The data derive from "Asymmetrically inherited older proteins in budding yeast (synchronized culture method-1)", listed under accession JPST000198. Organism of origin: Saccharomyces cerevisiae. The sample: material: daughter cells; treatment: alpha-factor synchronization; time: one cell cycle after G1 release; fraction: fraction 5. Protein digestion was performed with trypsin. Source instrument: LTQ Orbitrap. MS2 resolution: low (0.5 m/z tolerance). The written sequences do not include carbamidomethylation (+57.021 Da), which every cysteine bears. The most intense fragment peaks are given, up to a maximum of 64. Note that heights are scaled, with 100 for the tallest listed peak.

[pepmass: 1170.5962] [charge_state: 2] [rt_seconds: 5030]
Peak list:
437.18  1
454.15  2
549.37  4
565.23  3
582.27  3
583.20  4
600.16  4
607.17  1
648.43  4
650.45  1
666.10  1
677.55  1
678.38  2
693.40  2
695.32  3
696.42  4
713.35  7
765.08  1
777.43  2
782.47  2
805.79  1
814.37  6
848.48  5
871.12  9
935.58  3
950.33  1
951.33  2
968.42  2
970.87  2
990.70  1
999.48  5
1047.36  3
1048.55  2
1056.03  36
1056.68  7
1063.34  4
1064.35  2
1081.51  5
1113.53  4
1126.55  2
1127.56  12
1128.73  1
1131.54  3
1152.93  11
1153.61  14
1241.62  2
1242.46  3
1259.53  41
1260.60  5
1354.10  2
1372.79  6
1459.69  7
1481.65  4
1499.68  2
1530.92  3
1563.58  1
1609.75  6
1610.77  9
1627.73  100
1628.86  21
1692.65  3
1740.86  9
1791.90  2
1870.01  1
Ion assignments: 1627.73 = y15, 1259.53 = y11, 1056.03 = y20++, 1628.86 = y15 iso1, 1610.77 = y15-NH3, 1740.86 = y16, 871.12 = y16++, 1459.69 = y13, 713.35 = b7, 1372.79 = y12, 1609.75 = y15-H2O, 814.37 = y15++, 1260.60 = y11 iso1, 848.48 = y7, 1081.51 = b11, 999.48 = y19++, 583.20 = b6-NH3, 1063.34 = b11-H2O, 648.43 = y5, 600.16 = b6, 1113.53 = y21++, 696.42 = b7-NH3, 549.37 = y4, 695.32 = b7-H2O, 935.58 = y17++, 1242.46 = y11-NH3, 1530.92 = y14, 582.27 = b6-H2O, 1692.65 = b17, 968.42 = b10, 1791.90 = b18, 1241.62 = y11-H2O, 454.15 = b5-NH3, 777.43 = y6
Possible peptides:
1. NDLGAEIPASLPNSLAEVCNKK (high, 99%)
Modified residues: only the fixed ones; Chemical formula: C99H166N28O35S; Calculated mass: 2339.1791 Da; Error: -0.5 ppm; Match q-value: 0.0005; From protein: Actin cytoskeleton-regulatory complex protein END3 (END3, P39013); Position in protein: 201-222; Taxon: Saccharomyces cerevisiae; Residues the ladder does not order: G4-A5, P12-L15, C19-K22